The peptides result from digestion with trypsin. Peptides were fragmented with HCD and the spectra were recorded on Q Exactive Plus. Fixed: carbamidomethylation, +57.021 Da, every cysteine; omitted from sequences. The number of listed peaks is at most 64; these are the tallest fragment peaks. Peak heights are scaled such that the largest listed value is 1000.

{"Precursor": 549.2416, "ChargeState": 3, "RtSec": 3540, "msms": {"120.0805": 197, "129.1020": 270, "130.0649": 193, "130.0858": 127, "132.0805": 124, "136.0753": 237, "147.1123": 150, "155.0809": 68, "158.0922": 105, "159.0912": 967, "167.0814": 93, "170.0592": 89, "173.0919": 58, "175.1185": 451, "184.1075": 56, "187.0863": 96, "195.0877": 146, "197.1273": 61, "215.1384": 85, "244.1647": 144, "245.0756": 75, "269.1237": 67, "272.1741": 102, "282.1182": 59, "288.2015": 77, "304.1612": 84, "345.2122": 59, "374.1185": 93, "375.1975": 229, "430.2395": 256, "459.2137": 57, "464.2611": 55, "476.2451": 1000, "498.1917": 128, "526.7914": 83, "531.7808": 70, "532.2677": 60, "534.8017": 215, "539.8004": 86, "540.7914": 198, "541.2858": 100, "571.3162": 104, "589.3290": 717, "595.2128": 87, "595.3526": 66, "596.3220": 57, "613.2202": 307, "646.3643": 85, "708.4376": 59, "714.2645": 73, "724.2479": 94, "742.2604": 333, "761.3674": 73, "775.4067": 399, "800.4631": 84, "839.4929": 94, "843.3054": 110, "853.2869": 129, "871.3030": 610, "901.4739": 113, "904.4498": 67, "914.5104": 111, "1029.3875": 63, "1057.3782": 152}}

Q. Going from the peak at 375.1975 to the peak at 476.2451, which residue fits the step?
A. Observed 101.0476, residue mass 101.0477, matched to threonine (T).

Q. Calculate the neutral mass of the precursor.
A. By the relation M = (m/z − 1.00728) × 3, M is 1644.703 Da.

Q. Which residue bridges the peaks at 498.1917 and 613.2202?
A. gap=115.0285; residue=aspartate (D); residue mass=115.0269

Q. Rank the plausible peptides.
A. HGSSEDEEWLTAER
Posterior probability: 0.99
Not ruled out: none

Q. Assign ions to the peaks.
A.
476.2451	y4
159.0912	W immonium
589.3290	y5
871.3030	b8
175.1185	y1
775.4067	y6
742.2604	b7
613.2202	b6
375.1975	y3
1057.3782	b9
195.0877	b2
853.2869	b8-18
498.1917	b5
843.3054	a8
158.0922	y1-17
571.3162	y5-18
724.2479	b7-18
374.1185	int. EDE
595.2128	b6-18
215.1384	int. LT
304.1612	y2
245.0756	int. ED
714.2645	a7
155.0809	int. TA-18
904.4498	y7
1029.3875	a9
197.1273	int. LT-18
282.1182	b3
173.0919	int. TA
459.2137	y4-17

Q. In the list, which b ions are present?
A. b2, b3, b5, b6, b7, b8 and b9.

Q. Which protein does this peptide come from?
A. Ubiquitin carboxyl-terminal hydrolase 9X (Usp9x, P70398), residues 372 to 385.

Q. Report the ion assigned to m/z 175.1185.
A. mz=175.1185; ion=y1; description=the last residue (R), charge 1+